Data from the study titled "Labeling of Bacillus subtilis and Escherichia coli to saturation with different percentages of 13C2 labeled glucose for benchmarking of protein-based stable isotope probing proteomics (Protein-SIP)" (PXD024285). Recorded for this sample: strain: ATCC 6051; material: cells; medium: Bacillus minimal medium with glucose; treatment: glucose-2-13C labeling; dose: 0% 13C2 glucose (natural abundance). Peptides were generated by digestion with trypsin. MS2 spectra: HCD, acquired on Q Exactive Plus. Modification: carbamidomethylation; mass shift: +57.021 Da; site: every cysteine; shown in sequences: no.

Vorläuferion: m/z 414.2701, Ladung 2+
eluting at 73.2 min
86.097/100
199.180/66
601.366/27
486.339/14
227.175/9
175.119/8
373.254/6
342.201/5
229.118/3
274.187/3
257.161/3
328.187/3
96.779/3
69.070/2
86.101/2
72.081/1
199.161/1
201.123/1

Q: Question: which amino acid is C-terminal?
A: Arginine [R].

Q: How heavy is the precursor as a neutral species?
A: The expression (m/z − 1.00728) × 2 evaluates to 826.526 Da.

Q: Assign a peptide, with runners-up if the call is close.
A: LIDLVVR
P(correct): 0.99

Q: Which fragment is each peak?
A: 175.12 [y1] | 274.19 [y2] | 373.25 [y3] | 486.34 [y4] | 601.37 [y5] | 227.18 [b2] | 342.20 [b3] | 257.16 [y2-NH3] | 199.18 [a2] | 201.12 [int(ID-CO)] | 229.12 [int(ID)] | 328.19 [int(DLV)] | 72.08 [immonium V] | 86.10 [immonium L/I]

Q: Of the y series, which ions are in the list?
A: y1, y2, y3, y4 and y5.

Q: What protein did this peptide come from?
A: Gamma-glutamyl phosphate reductase (proA, P39821, Bacillus subtilis), residues 207 to 213.

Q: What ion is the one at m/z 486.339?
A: Ion y4 is the peak at m/z 486.339: the last 4 residues (LVVR), charge 1+.